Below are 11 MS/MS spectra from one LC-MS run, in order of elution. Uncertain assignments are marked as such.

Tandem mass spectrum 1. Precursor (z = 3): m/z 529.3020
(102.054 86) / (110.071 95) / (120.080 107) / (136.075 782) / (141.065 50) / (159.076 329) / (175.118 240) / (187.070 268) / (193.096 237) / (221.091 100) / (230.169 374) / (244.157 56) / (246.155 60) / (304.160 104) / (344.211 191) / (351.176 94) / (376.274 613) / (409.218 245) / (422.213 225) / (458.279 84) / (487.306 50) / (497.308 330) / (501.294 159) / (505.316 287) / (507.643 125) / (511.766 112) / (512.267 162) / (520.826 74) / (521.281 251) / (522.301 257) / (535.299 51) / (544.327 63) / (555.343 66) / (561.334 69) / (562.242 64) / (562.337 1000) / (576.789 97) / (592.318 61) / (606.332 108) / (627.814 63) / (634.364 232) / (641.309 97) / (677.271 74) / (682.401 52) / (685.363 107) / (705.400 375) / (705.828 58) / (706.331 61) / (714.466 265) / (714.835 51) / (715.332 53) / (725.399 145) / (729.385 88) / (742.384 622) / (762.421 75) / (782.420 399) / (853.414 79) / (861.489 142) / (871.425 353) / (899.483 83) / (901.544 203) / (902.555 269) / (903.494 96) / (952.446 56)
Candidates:
  VNHAVLAVGYGEK[TMT6plex] (confidence 99%)
Theoretical neutral mass: 1584.8827 Da | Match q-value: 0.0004 | Precursor neutral mass: 1584.884 Da
Labelled peaks: E immonium (102.054), H immonium (110.071), Y immonium (136.075), internal GE-CO (159.076), internal GE (187.070), internal GY-CO (193.096), internal GY (221.091), cleaved tag (230.169), y2-H2O++ (244.157), b3 (351.176), y1 (376.274), b4 (422.213), y2-H2O (487.306), y2 (505.316), b5 (521.281), y3-H2O (544.327), y3 (562.337), b6 (634.364), b7 (705.400), y4 (725.399), y5 (782.420), b9 (861.489)

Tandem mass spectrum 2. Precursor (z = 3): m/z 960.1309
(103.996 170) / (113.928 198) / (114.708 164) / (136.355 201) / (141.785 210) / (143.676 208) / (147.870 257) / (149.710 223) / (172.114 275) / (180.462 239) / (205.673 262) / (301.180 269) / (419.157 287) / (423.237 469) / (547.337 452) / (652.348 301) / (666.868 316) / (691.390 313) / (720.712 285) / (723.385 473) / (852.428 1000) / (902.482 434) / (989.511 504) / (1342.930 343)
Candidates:
  [TMT6plex]-TSSFAEPGGGGGGGGGGPGGSASGPGGSGGGK[TMT6plex] via the M+1 peak (confidence 90%)
Theoretical neutral mass: 2876.3691 Da | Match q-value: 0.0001 | Precursor neutral mass: 2877.371 Da (M+1 peak)
Labelled peaks: y8++ (423.237), y4 (547.337), b4 (652.348), y6 (691.390), b5 (723.385), b6 (852.428), y9 (902.482), y10 (989.511)

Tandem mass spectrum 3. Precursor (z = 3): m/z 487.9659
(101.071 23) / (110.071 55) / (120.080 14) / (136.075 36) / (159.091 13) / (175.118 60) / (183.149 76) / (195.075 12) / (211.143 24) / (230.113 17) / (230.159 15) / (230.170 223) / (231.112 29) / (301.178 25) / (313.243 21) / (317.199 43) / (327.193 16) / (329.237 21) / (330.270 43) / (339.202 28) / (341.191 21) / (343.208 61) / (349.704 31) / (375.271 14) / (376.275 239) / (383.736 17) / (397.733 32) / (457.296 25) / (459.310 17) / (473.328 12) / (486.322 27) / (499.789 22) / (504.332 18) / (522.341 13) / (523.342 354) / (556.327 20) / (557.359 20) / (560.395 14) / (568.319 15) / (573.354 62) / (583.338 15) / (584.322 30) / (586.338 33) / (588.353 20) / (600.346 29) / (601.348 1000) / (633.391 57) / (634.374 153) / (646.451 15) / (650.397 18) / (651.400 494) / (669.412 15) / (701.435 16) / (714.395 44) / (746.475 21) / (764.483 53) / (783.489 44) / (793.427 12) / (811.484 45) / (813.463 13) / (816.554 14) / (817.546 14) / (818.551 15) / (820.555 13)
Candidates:
  K[TMT6plex]ENPLQFK[TMT6plex] (confidence 45%)
  [TMT6plex]-KENPLQFK[TMT6plex] (confidence 45%)
  anything else (confidence 10%)
Precursor neutral mass: 1460.876 Da
Labelled peaks under the best match: Q immonium (101.071), F immonium (120.080), internal PL-CO (183.149), internal PL (211.143), cleaved tag (230.170), b3++ (301.178), a1 (330.270), internal PLQ (339.202), b4-NH3++ (341.191), b4++ (349.704), y1 (376.275), b5-NH3++ (397.733), a2 (459.310), y2 (523.342), a3 (573.354), b3-H2O (583.338), b3-NH3 (584.322), b3 (601.348), y3-H2O (633.391), y3-NH3 (634.374), y3 (651.400), y4-H2O (746.475), y4 (764.483), a5 (783.489), b5 (811.484)

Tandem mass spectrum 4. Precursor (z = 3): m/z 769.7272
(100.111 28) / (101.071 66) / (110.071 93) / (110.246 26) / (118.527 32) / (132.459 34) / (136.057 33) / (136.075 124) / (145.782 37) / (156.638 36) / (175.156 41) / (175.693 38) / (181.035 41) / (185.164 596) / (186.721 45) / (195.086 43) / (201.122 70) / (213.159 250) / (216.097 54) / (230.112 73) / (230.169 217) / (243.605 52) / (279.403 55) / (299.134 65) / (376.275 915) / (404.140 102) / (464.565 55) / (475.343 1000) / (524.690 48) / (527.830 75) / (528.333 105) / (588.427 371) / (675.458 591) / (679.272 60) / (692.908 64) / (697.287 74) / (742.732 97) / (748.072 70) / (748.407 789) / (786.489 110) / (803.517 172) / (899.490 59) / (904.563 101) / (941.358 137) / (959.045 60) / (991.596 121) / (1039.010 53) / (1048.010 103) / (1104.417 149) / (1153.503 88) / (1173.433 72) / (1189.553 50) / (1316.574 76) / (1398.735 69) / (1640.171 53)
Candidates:
  IVSSNDVGHDEYSTQSLVK[TMT6plex] (confidence 99%)
Theoretical neutral mass: 2306.1593 Da | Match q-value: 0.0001 | Precursor neutral mass: 2306.160 Da
Labelled peaks: Q immonium (101.071), H immonium (110.071), Y immonium (136.075), a2 (185.164), internal GH (195.086), internal SL (201.122), b2 (213.159), internal QS (216.097), internal TQ (230.112), cleaved tag (230.169), y1 (376.275), internal SSND (404.140), y2 (475.343), y3 (588.427), y4 (675.458), y5-NH3 (786.489), y5 (803.517), y6 (904.563), y7 (991.596), y17-H2O++ (1039.010), y17++ (1048.010), b11 (1153.503), b12 (1316.574), y10 (1398.735)

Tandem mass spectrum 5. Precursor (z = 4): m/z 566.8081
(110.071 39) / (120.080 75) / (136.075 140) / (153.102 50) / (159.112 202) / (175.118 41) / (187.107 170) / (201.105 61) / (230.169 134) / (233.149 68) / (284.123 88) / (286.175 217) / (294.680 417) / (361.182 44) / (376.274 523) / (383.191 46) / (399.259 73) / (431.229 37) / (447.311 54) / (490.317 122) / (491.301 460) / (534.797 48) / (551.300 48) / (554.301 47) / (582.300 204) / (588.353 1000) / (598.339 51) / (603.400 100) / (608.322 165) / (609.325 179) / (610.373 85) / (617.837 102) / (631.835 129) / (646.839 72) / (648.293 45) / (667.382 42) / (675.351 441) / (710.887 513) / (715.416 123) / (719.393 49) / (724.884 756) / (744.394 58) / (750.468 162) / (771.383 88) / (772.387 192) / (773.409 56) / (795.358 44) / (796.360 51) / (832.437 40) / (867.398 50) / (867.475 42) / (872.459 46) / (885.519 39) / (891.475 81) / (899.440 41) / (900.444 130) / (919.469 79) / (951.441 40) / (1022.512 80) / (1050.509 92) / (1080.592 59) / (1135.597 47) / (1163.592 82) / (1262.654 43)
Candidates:
  SVVLMSHLGRPDGVPMPDK[TMT6plex] (confidence 99%)
Theoretical neutral mass: 2263.2020 Da | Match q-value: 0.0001 | Precursor neutral mass: 2263.203 Da
Labelled peaks: H immonium (110.071), a2 (159.112), b2 (187.107), cleaved tag (230.169), b3 (286.175), y3++ (294.680), y1 (376.274), b4 (399.259), internal VLMS (431.229), y2 (491.301), y3 (588.353), b12++ (646.839), b13++ (675.351), y4 (719.393), b14++ (724.884), b15++ (773.409), b8 (867.475), b10 (1080.592)

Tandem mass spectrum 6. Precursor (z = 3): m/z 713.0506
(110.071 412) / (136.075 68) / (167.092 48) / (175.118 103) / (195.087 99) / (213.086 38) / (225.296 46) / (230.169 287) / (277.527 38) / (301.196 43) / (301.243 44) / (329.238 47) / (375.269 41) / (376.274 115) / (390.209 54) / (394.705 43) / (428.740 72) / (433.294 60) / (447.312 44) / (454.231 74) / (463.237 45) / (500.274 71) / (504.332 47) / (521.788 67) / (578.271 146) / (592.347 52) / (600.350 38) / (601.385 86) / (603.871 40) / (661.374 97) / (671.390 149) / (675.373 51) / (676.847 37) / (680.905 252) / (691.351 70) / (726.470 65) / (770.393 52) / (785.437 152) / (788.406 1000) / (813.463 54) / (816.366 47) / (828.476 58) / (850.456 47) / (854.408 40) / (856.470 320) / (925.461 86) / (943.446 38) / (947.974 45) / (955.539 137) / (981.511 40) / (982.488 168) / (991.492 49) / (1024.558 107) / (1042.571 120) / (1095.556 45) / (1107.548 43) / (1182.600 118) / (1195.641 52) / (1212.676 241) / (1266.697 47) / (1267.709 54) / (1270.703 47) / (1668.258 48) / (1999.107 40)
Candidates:
  [TMT6plex]-VNIN[Deamidated]GGAVSLGHPIGMSGAR (confidence 90%)
  [TMT6plex]-VN[Deamidated]INGGAVSLGHPIGMSGAR (confidence 10%)
Theoretical neutral mass: 2136.1313 Da | Precursor neutral mass: 2136.130 Da
Labelled peaks under the best match: H immonium (110.071), internal GH-CO (167.092), y1 (175.118), internal GH (195.087), cleaved tag (230.169), a1 (301.243), b1 (329.238), y4 (390.209), y8++ (394.705), y9-H2O++ (454.231), y9++ (463.237), y6 (578.271), b4 (671.390), b12++ (675.373), y7 (691.351), y8-H2O (770.393), b6 (785.437), y8 (788.406), a7 (828.476), b7 (856.470), y9 (925.461), b8 (955.539), y10 (982.488), b9-H2O (1024.558), b9 (1042.571), y12 (1182.600), b11-NH3 (1195.641), b11 (1212.676)

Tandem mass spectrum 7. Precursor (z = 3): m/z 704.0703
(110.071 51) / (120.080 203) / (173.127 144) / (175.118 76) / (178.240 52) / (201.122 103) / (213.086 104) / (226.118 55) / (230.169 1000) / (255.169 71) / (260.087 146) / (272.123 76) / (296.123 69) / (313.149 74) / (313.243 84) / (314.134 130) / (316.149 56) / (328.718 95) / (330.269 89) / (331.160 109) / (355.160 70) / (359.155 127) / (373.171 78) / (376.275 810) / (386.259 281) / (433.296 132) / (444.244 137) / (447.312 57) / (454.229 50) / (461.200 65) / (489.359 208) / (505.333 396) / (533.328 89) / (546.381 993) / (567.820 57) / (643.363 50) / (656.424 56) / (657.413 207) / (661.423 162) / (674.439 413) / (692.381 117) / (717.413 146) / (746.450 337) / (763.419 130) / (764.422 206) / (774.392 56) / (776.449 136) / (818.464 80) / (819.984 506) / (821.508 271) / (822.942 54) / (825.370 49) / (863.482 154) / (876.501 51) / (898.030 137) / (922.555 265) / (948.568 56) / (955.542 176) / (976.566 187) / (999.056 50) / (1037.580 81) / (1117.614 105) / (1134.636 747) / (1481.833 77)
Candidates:
  LSDGVFK[TMT6plex]PDTFQGLK[TMT6plex] (confidence 99%)
Theoretical neutral mass: 2109.1876 Da | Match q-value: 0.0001 | Precursor neutral mass: 2109.189 Da
Labelled peaks: F immonium (120.080), a2 (173.127), b2 (201.122), internal PD (213.086), cleaved tag (230.169), internal SDG (260.087), internal DGV (272.123), internal PDT-H2O (296.123), internal PDT (314.134), b3 (316.149), b4-H2O (355.160), internal SDGV (359.155), b4 (373.171), y1 (376.275), b5-H2O (454.229), internal PDTF (461.200), y2 (489.359), internal FK[TMT6plex] (505.333), y3 (546.381), y8++ (567.820), y4-H2O (656.424), y4-NH3 (657.413), internal GVFK[TMT6plex] (661.423), y4 (674.439), internal FK[TMT6plex]PD (717.413), y9++ (746.450), b12-NH3++ (774.392), y10++ (819.984), y5 (821.508), y12++ (898.030), y6 (922.555), a7 (948.568), y13++ (955.542), b7 (976.566), y14++ (999.056), y7 (1037.580), y8-NH3 (1117.614), y8 (1134.636)

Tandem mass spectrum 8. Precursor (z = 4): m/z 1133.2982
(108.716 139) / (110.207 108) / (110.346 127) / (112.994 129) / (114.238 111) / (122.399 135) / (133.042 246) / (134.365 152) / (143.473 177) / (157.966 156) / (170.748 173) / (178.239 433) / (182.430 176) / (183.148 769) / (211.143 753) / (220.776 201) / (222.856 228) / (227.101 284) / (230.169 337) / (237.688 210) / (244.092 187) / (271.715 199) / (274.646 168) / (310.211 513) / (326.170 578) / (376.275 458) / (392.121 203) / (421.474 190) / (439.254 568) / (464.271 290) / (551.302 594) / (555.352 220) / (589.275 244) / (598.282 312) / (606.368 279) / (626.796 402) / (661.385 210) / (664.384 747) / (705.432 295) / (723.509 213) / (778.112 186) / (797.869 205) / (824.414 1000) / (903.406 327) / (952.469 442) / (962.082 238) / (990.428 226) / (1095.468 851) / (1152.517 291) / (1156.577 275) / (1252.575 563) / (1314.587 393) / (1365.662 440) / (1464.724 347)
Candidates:
  [TMT6plex]-YASIC[Carbamidomethyl]QQN[Deamidated]GLVPIVEPEVLPDGDHDMEHC[Carbamidomethyl]QYVTEK[TMT6plex] (confidence 90%)
Theoretical neutral mass: 4529.1595 Da | Precursor neutral mass: 4529.164 Da
Labelled peaks: C(cam) immonium (133.042), internal PI-CO (183.148), internal PI (211.143), internal EP (227.101), cleaved tag (230.169), internal QN[Deamidated] (244.092), internal LVP (310.211), internal VEP (326.170), y1 (376.275), internal PIVE (439.254), b2 (464.271), b3 (551.302), y3 (606.368), b4 (664.384), y4 (705.432), b5 (824.414), y12++ (903.406), b6 (952.469), y16++ (1095.468), y7 (1156.577), b9 (1252.575), y20++ (1314.587), b10 (1365.662), b11 (1464.724)

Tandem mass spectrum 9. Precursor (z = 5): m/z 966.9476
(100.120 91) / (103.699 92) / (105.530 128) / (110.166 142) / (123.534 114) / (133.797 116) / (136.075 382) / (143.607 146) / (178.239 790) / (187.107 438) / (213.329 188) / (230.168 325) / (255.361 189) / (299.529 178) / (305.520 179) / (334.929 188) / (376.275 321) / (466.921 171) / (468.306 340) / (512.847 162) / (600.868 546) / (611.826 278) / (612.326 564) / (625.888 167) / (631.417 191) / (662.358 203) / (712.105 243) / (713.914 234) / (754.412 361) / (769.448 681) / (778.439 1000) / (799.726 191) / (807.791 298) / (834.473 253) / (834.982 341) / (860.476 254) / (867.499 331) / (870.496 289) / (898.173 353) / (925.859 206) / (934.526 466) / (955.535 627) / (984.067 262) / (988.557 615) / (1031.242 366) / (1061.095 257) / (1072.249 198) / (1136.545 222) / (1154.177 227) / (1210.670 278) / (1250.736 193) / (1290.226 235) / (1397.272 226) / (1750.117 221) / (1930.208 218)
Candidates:
  [TMT6plex]-QSK[TMT6plex]PVTTPEEIAQVATISAN[Deamidated]GDK[TMT6plex]EIGNIISDAMK[TMT6plex]K[TMT6plex] (confidence 70%)
  [TMT6plex]-QSK[TMT6plex]PVTTPEEIAQVATISANGDK[TMT6plex]EIGN[Deamidated]IISDAMK[TMT6plex]K[TMT6plex] (confidence 15%)
  anything else (confidence 15%)
Precursor neutral mass: 4829.702 Da
Labelled peaks under the best match: cleaved tag (230.168), y1 (376.275), y4++ (468.306), b7++ (600.868), y13+++ (712.105), b9++ (713.914), y15+++ (769.448), b10++ (778.439), y16+++ (807.791), b11++ (834.982), y18+++ (860.476), b12++ (870.496), y19+++ (898.173), b13++ (934.526), y21+++ (955.535), b14++ (984.067), y22+++ (988.557), y23+++ (1031.242), b16-H2O++ (1061.095), y7 (1250.736), y18++ (1290.226), y20++ (1397.272)

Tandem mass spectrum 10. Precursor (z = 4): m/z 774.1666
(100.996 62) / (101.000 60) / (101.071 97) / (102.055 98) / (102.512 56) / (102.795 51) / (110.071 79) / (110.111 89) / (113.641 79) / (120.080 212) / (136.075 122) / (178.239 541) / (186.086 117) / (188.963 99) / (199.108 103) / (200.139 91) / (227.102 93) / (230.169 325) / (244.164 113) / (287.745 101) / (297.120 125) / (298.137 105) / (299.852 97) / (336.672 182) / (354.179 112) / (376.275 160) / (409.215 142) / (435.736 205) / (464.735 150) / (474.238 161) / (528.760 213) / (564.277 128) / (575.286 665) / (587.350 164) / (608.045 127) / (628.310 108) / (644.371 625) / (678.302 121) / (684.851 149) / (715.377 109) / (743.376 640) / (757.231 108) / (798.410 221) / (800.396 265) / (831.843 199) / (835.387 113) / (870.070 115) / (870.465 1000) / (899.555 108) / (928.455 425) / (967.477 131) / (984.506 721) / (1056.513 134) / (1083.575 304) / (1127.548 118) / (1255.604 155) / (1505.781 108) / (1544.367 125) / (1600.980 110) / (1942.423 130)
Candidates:
  [TMT6plex]-EDTPAGQQAQLNLSTLLVNPEGPTLTR via the M+1 peak (confidence 99%)
Theoretical neutral mass: 3091.6352 Da | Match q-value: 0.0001 | Precursor neutral mass: 3092.637 Da (M+1 peak)
Labelled peaks: Q immonium (101.071), E immonium (102.055), internal GQ (186.086), internal TP (199.108), internal PE (227.102), cleaved tag (230.169), y8++ (435.736), b2 (474.238), b3 (575.286), y5 (587.350), y6 (644.371), a5 (715.377), b5 (743.376), b6 (800.396), y8 (870.465), b7 (928.455), y9-NH3 (967.477), y9 (984.506), b8 (1056.513), y10 (1083.575), b9 (1127.548), b10 (1255.604)

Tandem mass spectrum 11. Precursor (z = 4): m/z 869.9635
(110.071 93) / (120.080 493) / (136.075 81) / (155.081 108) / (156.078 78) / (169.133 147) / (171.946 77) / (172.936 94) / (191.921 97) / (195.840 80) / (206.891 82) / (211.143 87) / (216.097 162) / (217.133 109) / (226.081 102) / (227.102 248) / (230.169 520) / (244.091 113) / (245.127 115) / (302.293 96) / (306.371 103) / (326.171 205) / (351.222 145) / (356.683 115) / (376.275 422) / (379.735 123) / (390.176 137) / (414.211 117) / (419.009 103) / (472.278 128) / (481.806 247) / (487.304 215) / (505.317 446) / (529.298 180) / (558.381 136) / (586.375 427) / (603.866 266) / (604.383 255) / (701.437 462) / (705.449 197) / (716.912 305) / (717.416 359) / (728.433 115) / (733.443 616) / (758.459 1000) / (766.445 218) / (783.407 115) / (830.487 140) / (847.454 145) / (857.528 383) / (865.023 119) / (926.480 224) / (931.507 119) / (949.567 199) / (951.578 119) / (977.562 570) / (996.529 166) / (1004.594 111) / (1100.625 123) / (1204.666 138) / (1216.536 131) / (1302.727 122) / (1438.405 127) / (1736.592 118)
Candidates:
  K[TMT6plex]EVFPFPEVSQDELNEINQFVGPVEK[TMT6plex] (confidence 99%)
Theoretical neutral mass: 3475.8281 Da | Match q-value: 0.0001 | Precursor neutral mass: 3475.825 Da
Labelled peaks: F immonium (120.080), internal GP (155.081), internal SQ (216.097), internal FP-CO (217.133), internal PE (227.102), cleaved tag (230.169), internal QD (244.091), internal FP (245.127), internal PEV (326.171), y4++ (351.222), y1 (376.275), y5++ (379.735), internal NQF (390.176), b2 (487.304), y2 (505.317), b7-NH3++ (529.298), a3 (558.381), b3 (586.375), y3 (604.383), y4 (701.437), a4 (705.449), b4 (733.443), y5 (758.459), b5 (830.487), y6 (857.528), a6 (949.567), b6 (977.562), y7 (1004.594), b9 (1302.727)

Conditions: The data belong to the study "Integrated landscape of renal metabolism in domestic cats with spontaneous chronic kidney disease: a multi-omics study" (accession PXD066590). The material is from Felis catus. The study profiles metabolic reprogramming in the kidneys of domestic cats with spontaneous chronic kidney disease, comparing healthy controls, early-stage (IRIS 1/2) and late-stage (IRIS 3/4) CKD. Renal cortex and medulla proteomes were measured with TMT 6-plex multiplexing, with pooled reference channels in every set, alongside serum metabolomics and tissue RNA-seq. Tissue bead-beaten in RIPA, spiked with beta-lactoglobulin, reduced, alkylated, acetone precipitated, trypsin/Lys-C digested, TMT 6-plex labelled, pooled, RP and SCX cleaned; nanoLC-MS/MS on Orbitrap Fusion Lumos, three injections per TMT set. Sample details: material: kidney cortex. Digestion was done with trypsin. Instrument for these spectra: Orbitrap Fusion Lumos.